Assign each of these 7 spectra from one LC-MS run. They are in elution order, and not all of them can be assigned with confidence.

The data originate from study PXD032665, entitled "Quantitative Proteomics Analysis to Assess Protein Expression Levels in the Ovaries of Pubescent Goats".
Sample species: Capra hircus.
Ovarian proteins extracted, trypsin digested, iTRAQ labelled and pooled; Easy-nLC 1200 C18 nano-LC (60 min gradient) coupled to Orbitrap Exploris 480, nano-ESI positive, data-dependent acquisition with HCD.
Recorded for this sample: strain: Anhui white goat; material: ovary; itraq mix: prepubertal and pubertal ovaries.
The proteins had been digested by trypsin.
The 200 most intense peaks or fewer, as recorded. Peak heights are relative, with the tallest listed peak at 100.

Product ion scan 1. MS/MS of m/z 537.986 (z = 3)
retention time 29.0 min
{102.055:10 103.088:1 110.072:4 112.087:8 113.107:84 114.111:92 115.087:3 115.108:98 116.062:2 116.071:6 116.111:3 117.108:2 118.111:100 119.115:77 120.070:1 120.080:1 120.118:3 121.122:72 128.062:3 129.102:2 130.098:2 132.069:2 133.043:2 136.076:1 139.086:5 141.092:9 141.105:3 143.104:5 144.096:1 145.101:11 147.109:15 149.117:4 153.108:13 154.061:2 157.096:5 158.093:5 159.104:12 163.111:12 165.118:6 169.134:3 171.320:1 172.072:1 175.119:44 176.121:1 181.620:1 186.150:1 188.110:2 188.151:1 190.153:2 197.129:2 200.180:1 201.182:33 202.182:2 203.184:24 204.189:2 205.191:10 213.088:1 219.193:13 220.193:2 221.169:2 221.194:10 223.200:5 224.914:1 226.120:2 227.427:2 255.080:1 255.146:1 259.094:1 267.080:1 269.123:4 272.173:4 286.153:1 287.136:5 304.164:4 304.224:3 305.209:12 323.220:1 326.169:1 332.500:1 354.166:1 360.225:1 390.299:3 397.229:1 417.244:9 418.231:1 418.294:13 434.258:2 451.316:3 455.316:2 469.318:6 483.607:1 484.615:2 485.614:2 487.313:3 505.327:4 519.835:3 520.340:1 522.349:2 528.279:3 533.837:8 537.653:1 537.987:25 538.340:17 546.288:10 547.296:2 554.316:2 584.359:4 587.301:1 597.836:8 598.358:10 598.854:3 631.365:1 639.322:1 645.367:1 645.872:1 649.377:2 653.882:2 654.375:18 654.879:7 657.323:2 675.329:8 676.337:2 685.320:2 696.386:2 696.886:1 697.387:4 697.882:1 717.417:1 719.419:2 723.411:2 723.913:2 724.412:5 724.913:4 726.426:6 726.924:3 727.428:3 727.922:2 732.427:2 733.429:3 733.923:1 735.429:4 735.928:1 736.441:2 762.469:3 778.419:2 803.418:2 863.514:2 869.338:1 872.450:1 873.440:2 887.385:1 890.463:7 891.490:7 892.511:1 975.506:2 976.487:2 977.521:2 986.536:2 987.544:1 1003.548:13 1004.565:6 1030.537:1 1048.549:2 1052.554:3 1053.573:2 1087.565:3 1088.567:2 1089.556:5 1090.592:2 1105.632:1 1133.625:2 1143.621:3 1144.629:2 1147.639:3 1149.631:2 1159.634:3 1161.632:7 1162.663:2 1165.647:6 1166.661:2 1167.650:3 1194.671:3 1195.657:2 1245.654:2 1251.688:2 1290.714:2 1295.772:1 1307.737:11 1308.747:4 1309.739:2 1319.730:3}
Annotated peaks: 118.111 reporter; 115.108 reporter; 114.111 reporter; 113.107 reporter; 119.115 reporter; 121.122 reporter; 175.119 y1; 537.987 prec^3; 418.294 b1; 102.055 imm E; 546.288 y4; 598.358 b5^2; 417.244 y3; 533.837 b4^2; 597.836 y7^2; 675.329 y5; 112.087 imm R-NH3; 469.318 b3^2; 158.093 y1-NH3; 287.136 y2-NH3; 304.164 y2; 505.327 b2; 528.279 y4-H2O; 120.118 reporter; 487.313 b2-H2O; 1194.671 y7; 598.854 b5^2 M+1; 116.111 reporter; 390.299 a1; 649.377 int. SK[+304.2054]E; 657.323 y5-H2O; 719.419 b7^2; 554.316 y6^2; 676.337 y5 M+1; 117.108 reporter; 547.296 y4 M+1; 1090.592 y6-NH3; 778.419 int. SK[+304.2054]EE; 176.121 y1 M+1; 286.153 y2-H2O
Candidate: [+304.2054]-LSK[+304.2054]EEIER 99%
Mods: an iTRAQ 8-plex tag on the N-terminus and an iTRAQ 8-plex tag on K3
Observed mass: 1610.936 Da

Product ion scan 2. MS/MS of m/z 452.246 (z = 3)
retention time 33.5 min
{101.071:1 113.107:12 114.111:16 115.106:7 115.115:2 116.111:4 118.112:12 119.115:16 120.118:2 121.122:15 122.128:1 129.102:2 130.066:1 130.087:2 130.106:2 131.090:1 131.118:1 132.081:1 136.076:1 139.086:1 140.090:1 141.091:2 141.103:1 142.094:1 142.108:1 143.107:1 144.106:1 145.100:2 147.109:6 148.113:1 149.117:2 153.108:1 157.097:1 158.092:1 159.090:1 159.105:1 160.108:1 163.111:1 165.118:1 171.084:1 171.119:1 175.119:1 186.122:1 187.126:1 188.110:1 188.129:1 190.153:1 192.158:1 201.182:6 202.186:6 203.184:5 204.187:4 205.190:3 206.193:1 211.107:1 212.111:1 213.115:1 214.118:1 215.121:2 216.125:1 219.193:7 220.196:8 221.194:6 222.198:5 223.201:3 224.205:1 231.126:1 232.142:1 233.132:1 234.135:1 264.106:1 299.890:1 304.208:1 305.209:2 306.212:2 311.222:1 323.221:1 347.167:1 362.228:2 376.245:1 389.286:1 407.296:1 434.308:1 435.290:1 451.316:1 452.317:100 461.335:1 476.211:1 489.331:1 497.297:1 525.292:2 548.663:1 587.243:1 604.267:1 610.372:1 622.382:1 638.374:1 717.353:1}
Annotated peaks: 119.115 reporter; 114.111 reporter; 121.122 reporter; 118.112 reporter; 113.107 reporter; 115.106 reporter; 116.111 reporter; 120.118 reporter; 115.115 reporter; 362.228 b1; 525.292 b2; 497.297 a2; 232.142 y2; 136.076 imm Y; 604.267 y5; 347.167 y3; 158.092 y1-NH3; 717.353 y6; 587.243 y5-NH3; 476.211 y4; 175.119 y1; 638.374 b3; 101.071 imm Q
Candidate: [+304.2054]-GYILQEDGR 90%
Mods: an iTRAQ 8-plex tag on the N-terminus
Observed mass: 1353.716 Da

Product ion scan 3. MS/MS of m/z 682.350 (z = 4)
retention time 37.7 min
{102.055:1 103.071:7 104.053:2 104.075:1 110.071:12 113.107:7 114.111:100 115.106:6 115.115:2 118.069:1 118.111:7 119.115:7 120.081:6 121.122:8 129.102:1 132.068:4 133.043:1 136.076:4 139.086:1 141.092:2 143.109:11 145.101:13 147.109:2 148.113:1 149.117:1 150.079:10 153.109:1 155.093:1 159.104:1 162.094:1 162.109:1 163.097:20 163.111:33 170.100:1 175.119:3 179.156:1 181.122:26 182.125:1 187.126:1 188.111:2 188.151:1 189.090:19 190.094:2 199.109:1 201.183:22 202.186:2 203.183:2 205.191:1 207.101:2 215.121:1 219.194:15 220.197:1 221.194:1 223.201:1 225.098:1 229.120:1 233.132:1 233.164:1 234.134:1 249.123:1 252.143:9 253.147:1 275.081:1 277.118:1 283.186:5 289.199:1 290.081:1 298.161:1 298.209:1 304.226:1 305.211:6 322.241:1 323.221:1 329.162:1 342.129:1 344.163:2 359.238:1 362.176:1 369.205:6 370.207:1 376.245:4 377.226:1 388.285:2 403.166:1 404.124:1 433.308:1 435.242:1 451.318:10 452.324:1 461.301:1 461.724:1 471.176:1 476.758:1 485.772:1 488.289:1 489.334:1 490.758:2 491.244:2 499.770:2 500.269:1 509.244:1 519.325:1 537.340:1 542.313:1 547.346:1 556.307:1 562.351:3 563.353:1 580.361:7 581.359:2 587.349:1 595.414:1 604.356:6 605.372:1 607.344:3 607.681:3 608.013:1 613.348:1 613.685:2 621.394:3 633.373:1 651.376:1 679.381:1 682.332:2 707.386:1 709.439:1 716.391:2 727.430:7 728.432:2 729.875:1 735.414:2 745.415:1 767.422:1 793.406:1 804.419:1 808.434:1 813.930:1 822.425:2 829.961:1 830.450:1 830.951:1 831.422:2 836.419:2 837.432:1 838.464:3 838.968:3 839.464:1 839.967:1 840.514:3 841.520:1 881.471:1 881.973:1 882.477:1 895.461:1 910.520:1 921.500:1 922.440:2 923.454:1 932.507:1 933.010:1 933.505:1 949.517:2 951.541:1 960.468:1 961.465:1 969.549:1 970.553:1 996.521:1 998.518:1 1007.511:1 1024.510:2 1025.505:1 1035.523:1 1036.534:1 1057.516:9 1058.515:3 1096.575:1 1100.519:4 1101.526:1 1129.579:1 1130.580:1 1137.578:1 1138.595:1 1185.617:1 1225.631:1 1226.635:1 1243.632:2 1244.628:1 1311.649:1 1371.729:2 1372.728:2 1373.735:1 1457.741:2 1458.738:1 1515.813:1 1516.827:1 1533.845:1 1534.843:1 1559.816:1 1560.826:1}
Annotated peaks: 114.111 reporter; 110.071 imm H; 1057.516 y9; 121.122 reporter; 118.111 reporter; 113.107 reporter; 119.115 reporter; 115.106 reporter; 305.211 intact tag; 604.356 b3; 376.245 b1; 136.076 imm Y; 1100.519 b7; 1058.515 y9 M+1; 175.119 y1; 716.391 y6; 115.115 reporter; 104.053 imm M; 735.414 b4; 831.422 y7; 822.425 b5; 804.419 b5-H2O; 102.055 imm E; 745.415 y10^2; 489.334 b2; 960.468 y8; 1101.526 b7 M+1; 587.349 y5; 359.238 y3; 488.289 y4; 813.930 y11^2; 961.465 y8 M+1
Candidate: [+304.2054]-ALDMSYDHK[+304.2054]PEDEVELAR 99%
Mods: an iTRAQ 8-plex tag on the N-terminus and an iTRAQ 8-plex tag on K9
Observed mass: 2725.371 Da

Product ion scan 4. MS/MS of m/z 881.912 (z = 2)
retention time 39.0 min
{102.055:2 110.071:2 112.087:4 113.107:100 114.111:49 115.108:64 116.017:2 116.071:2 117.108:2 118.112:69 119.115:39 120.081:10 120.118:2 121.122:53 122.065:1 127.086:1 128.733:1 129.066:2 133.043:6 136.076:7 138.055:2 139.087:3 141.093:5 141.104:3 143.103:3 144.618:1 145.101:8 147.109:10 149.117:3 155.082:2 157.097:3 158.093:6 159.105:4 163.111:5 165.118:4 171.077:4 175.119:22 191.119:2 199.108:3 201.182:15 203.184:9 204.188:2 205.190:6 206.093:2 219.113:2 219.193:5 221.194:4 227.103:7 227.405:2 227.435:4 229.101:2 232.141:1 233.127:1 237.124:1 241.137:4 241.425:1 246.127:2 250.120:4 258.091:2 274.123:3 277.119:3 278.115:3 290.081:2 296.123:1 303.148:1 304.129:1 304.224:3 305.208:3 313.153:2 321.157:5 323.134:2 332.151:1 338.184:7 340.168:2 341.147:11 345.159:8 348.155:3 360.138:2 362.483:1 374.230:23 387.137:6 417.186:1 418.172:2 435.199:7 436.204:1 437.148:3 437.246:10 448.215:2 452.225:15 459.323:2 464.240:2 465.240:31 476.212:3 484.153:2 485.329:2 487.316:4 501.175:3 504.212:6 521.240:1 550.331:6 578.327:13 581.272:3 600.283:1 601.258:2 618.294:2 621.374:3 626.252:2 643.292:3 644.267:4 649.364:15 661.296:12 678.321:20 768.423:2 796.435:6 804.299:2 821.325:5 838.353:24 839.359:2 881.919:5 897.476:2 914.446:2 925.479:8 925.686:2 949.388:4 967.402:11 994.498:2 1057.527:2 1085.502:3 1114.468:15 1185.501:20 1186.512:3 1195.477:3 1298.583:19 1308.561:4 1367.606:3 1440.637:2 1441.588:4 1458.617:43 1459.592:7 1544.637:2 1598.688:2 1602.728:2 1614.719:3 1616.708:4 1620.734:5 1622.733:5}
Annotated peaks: 113.107 reporter; 118.112 reporter; 115.108 reporter; 121.122 reporter; 114.111 reporter; 119.115 reporter; 465.240 b1; 838.353 y6; 175.119 y1; 1185.501 y9; 678.321 y5; 1298.583 y10; 1114.468 y8; 649.364 b3; 452.225 y3; 578.327 b2; 661.296 y5-NH3; 341.147 int. PEN; 967.402 y7; 437.246 a1; 925.479 b5; 227.103 int. PE; 435.199 y3-NH3; 136.076 imm Y; 338.184 y2; 133.043 imm C(cam); 387.137 int. EC[+57.0215]P; 158.093 y1-NH3; 504.212 int. PENY; 796.435 b4; 550.331 a2; 821.325 y6-NH3; 321.157 y2-NH3; 881.919 prec^2; 250.120 int. NY-CO; 112.087 imm R-NH3; 949.388 y7-H2O; 277.119 int. FE; 1085.502 b6; 278.115 int. NY; 348.155 int. AFE; 1186.512 y9 M+1; 199.108 int. PE-CO; 621.374 a3; 501.175 int. C[+57.0215]PEN; 437.148 int. FEC[+57.0215]; 581.272 y4; 839.359 y6 M+1; 290.081 int. EC[+57.0215]; 323.134 int. PEN-H2O; 219.113 int. AF; 117.108 reporter; 258.091 int. C[+57.0215]P; 191.119 int. AF-CO; 120.118 reporter; 102.055 imm E; 897.476 a5; 436.204 y3-NH3 M+1
Candidate: [+304.2054]-C[+57.0215]LAFEC[+57.0215]PENYR 99%
Mods: an iTRAQ 8-plex tag on the N-terminus, carbamidomethylation on C1 and carbamidomethylation on C6
Observed mass: 1761.809 Da

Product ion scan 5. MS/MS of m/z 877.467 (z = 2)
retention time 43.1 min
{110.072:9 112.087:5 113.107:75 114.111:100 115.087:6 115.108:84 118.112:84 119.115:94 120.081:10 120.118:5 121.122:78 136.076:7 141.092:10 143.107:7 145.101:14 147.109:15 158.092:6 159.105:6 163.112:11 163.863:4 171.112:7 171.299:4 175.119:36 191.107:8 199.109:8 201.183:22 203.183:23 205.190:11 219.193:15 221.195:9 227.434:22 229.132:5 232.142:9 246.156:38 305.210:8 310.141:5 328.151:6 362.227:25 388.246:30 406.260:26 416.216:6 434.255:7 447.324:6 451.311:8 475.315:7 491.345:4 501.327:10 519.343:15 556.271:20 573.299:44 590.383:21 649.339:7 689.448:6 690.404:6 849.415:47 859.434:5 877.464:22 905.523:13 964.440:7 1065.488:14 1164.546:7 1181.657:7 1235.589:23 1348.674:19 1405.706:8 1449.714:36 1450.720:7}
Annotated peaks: 114.111 reporter; 119.115 reporter; 118.112 reporter; 115.108 reporter; 121.122 reporter; 113.107 reporter; 849.415 y7; 573.299 y5; 246.156 y2; 175.119 y1; 406.260 b1; 1235.589 y11; 877.464 prec^2; 590.383 b3; 556.271 y5-NH3; 1348.674 y12; 519.343 b2; 1065.488 y9; 905.523 b6; 501.327 b2-H2O; 305.210 intact tag; 199.109 int. PT; 1164.546 y10; 171.112 int. AV; 964.440 y8; 328.151 int. EPT; 689.448 b4; 158.092 y1-NH3; 310.141 int. EPT-H2O; 229.132 y2-NH3; 112.087 imm R-NH3; 120.118 reporter; 491.345 a2
Candidate: [+304.2054]-TIAVTDFEPTEAR 99%
Mods: an iTRAQ 8-plex tag on the N-terminus
Observed mass: 1752.919 Da

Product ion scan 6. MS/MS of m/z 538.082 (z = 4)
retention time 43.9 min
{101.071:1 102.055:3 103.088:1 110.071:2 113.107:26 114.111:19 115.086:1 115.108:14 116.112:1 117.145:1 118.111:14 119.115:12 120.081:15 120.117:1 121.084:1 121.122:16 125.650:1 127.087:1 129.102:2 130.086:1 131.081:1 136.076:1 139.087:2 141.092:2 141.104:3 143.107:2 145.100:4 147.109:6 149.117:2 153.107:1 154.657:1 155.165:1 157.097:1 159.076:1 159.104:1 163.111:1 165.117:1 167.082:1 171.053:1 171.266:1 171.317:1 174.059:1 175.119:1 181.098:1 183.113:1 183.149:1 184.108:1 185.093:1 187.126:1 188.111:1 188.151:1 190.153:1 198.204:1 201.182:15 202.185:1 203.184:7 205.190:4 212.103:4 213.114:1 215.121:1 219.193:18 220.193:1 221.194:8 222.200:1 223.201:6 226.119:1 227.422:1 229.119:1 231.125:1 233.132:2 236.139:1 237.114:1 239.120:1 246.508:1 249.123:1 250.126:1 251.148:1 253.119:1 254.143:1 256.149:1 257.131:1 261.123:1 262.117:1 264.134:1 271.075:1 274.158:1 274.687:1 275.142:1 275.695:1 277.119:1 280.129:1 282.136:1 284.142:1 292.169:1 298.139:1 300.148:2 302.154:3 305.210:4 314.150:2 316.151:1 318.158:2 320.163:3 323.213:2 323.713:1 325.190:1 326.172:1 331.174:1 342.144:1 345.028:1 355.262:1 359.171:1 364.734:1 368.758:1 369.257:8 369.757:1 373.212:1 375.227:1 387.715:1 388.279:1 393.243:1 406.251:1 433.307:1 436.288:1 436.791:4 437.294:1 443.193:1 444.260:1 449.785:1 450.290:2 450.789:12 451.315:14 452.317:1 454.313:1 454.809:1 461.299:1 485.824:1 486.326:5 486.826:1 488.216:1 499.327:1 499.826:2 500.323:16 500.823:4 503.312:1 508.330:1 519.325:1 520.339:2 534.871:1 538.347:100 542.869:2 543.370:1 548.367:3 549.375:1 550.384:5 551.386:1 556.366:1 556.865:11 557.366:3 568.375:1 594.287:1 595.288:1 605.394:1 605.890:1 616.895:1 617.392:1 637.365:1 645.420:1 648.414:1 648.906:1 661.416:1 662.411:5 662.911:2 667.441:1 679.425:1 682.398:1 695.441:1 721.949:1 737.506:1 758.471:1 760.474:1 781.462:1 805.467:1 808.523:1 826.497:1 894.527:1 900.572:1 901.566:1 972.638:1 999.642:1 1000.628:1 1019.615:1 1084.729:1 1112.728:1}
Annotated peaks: 113.107 reporter; 114.111 reporter; 121.122 reporter; 500.323 b3^2; 118.111 reporter; 115.108 reporter; 451.315 y1; 119.115 reporter; 450.789 b2^2; 556.865 b4^2; 369.257 b1^2; 550.384 y2; 662.411 b6^2; 305.210 intact tag; 500.823 b3^2 M+1; 557.366 b4^2 M+1; 102.055 imm E; 662.911 b6^2 M+1; 359.171 int. PNF; 136.076 imm Y; 369.757 b1^2 M+1; 737.506 b1; 999.642 b3; 679.425 y3; 452.317 y1 M+1; 661.416 y3-H2O; 1112.728 b4; 900.572 b2; 275.695 y2^2; 551.386 y2 M+1; 120.117 reporter; 605.394 b5^2; 1084.729 a4; 826.497 y4; 116.112 reporter; 433.307 y1-H2O
Candidate: [+304.2054]-K[+304.2054]YVLPNFEVK[+304.2054] 99%
Mods: an iTRAQ 8-plex tag on the N-terminus, an iTRAQ 8-plex tag on K1 and an iTRAQ 8-plex tag on K10
Observed mass: 2148.299 Da

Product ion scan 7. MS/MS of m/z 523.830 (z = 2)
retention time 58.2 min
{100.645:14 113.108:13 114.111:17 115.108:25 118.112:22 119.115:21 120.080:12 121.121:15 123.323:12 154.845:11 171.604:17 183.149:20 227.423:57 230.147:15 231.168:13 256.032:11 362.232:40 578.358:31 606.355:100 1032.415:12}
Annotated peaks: 606.355 b3; 362.232 b1; 578.358 a3; 115.108 reporter; 118.112 reporter; 119.115 reporter; 114.111 reporter; 121.121 reporter; 231.168 y2; 113.108 reporter
Candidate: [+304.2054]-GPFPILV 35% / [+304.2054]-GPFPIIV 35%
Observed mass: 1045.645 Da